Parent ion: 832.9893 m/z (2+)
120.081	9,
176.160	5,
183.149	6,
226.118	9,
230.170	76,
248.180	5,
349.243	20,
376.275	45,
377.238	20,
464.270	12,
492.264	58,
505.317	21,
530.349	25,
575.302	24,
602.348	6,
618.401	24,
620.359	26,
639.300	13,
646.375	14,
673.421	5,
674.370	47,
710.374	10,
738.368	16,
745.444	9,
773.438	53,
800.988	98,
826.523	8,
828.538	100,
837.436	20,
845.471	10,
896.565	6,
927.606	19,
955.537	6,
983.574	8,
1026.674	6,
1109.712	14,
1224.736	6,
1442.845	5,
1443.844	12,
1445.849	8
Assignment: (tmt)-FDM(ox)VVPILEK(tmt) (high, 99%)
Modified residues: a TMT 6/10/11-plex tag on the N-terminus, oxidation on M3 and a TMT 6/10/11-plex tag on K10
Calculated monoisotopic mass: 1663.9625 Da
Mass error: +1.0 ppm
Matched intensity: 81%
Bond coverage: 8 of 9
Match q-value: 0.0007
Observed mass: 1663.964 Da
Order taken from the database: P6-I7
Annotation:
120.081 Imm-F
230.170 cleaved tag
349.243 a(1)
376.275 y(1)
377.238 b(1)
464.270 a(2)
492.264 b(2)
505.317 y(2)
575.302 b(3)-CH4SO
618.401 y(3)
639.300 b(3)
674.370 b(4)-CH4SO
710.374 a(4)
738.368 b(4)
773.438 b(5)-CH4SO
800.988 precursor-CH4SO++
828.538 y(5)
837.436 b(5)
927.606 y(6)
983.574 b(7)-CH4SO
1026.674 y(7)
1109.712 y(8)-CH4SO
1224.736 y(9)-CH4SO

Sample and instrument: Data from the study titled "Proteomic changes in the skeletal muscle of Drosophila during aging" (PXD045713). The sample under study is from Drosophila melanogaster. Sample conditions: run type: fraction series; strain: w1118; material: thorax (skeletal muscle), male; mixed conditions: age 1 week and 8 weeks; fraction: 7. Digest: trypsin. MS/MS on Orbitrap Fusion, fragmentation by HCD.